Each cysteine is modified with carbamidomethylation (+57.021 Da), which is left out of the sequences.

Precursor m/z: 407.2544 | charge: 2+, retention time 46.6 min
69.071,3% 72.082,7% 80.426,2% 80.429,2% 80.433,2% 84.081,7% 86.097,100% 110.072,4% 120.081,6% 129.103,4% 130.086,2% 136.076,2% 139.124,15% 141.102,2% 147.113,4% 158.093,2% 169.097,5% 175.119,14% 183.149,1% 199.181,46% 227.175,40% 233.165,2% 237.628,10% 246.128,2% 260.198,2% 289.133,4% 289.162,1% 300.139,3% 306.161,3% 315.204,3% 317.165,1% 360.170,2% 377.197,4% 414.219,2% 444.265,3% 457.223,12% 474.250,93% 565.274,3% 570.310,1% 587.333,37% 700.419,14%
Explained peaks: 175.119: y1 +R | 306.161: y2 +M | 377.197: y3 +A | 474.250: y4 +P | 237.628: y4²⁺ | 587.333: y5 +I | 700.419: y6 +L | 227.175: b2 +IL | 158.093: y1-NH3 | 289.133: y2-NH3 | 360.170: y3-NH3 | 457.223: y4-NH3 | 570.310: y5-NH3 | 199.181: a2 | 141.102: int(PA-CO) | 169.097: int(PA) | 300.139: int(PAM) | 86.097: immonium L/I
Interpretation: ILIPAMR, probability 0.99
Calculated mass: 812.4942 Da
Precursor error: +0.0 ppm
Intensity explained: 83%
Backbone bonds with an ion: 6 of 6
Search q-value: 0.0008
Protein: TRAP transporter large permease (FUT82_13065, A0A0B7GWL9)

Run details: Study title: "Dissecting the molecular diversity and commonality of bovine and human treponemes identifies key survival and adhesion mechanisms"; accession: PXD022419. Sample conditions: organism: Treponema phagedenis; material: cell pellet. enzyme=trypsin. The data come from Q Exactive.